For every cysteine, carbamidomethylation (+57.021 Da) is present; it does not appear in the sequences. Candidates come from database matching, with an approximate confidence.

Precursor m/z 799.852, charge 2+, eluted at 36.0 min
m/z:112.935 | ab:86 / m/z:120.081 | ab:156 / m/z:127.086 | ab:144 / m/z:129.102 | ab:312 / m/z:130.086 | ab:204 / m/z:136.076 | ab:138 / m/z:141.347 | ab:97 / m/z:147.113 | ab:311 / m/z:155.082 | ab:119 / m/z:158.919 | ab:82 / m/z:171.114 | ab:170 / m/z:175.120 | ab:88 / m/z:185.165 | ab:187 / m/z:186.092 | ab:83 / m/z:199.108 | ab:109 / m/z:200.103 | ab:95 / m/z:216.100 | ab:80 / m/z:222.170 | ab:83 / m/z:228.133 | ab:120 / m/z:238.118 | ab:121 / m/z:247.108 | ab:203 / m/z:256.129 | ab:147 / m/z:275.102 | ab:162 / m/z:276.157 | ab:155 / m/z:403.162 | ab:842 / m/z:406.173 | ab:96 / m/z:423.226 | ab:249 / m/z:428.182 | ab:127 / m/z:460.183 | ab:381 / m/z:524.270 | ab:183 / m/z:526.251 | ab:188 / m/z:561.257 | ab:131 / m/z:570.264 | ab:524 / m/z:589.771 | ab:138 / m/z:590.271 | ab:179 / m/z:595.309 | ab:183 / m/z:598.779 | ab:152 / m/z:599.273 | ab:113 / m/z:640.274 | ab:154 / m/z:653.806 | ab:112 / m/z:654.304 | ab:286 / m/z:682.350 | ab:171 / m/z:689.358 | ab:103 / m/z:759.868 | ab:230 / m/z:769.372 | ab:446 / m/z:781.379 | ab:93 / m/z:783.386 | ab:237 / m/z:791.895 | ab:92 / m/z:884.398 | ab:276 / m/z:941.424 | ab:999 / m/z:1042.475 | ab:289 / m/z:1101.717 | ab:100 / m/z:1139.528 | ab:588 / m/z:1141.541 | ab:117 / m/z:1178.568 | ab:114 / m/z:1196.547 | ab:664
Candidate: (-17.03)-QYQGPTGDSSATFEK
Probability: 0.99
Also possible: none
Molecular formula: C69H99N17O27 | Calculated monoisotopic mass: 1597.6896 Da | Bonds covered: 13 of 14 | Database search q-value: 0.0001 | Source protein: Neutral amino acid transporter B(0) (Slc1a5, P51912) | Protein positions: 535-549 | Organism: Mus musculus | Observed mass: 1597.689 Da | Order taken from the database: Q1-Y2
Fragment assignments: immonium F at 120.081, int GP-CO at 127.086, y1-H2O at 129.102, y1-NH3 at 130.086, immonium Y at 136.076, y1 at 147.113, int GP at 155.082, int PT-CO at 171.114, int PT at 199.108, int GPT-H2O at 238.118, a2 at 247.108, int GPT at 256.129, b2 at 275.102, y2 at 276.157, b3 at 403.162, y3 at 423.226, b4 at 460.183, y4 at 524.270, y11-H2O²⁺ at 561.257, y11²⁺ at 570.264, y12-H2O²⁺ at 589.771, y12-NH3²⁺ at 590.271, y5 at 595.309, y12²⁺ at 598.779, b6-H2O at 640.274, y13-H2O²⁺ at 653.806, y13-NH3²⁺ at 654.304, y6 at 682.350, y7 at 769.372, y8 at 884.398, y9 at 941.424, y10 at 1042.475, y11 at 1139.528, y12 at 1196.547

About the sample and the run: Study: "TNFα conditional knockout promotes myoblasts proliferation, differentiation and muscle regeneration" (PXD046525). The biological source of the sample is Mus musculus. Sample conditions: material: primary myoblasts; genotype: floxed control (Tnf flox); time: 2 days differentiation; extract: cytoplasmic protein fraction. Digestion: trypsin. Run on Orbitrap Exploris 480, fragmented with HCD.